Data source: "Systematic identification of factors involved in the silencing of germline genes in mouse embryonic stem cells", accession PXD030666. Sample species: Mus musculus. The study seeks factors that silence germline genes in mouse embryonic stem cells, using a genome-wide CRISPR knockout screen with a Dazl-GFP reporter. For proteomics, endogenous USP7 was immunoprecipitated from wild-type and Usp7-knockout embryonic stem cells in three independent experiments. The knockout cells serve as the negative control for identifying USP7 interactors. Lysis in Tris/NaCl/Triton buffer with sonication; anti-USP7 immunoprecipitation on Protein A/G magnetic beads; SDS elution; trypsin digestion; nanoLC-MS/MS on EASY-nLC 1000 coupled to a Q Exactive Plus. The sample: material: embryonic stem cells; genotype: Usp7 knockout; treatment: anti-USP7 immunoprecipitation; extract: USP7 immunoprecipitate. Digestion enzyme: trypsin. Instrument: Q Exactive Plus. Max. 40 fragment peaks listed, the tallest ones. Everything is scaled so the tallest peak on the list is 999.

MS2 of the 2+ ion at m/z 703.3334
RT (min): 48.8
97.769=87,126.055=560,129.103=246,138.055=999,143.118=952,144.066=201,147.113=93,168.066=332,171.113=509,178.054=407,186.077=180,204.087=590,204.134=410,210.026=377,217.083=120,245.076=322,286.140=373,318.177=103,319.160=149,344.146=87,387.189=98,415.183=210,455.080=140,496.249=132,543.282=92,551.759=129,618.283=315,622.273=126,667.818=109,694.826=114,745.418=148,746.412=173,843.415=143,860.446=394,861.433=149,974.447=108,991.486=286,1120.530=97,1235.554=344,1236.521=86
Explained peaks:
mz,ion
143.118,a2
171.113,b2
204.134,y2
860.446,y8
286.140,b3
1235.554,y11
245.076,internal DE
618.283,y11++
991.486,y9
129.103,y1-H2O
415.183,b4
319.160,y3
843.415,y8-NH3
496.249,y9++
551.759,y10-H2O++
217.083,internal DE-CO
694.826,parent-NH3++
667.818,y12++
387.189,a4
1120.530,y10
147.113,y1
543.282,y5-H2O
344.146,internal VDE
Proposed sequence: AVDEMNGKELN[Deamidated]GK (high)
Formula: C57H96N16O23S | Calculated monoisotopic mass: 1404.6555 Da | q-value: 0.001 | Measured neutral mass: 1404.652 Da | Residues the ladder does not order: N6-L10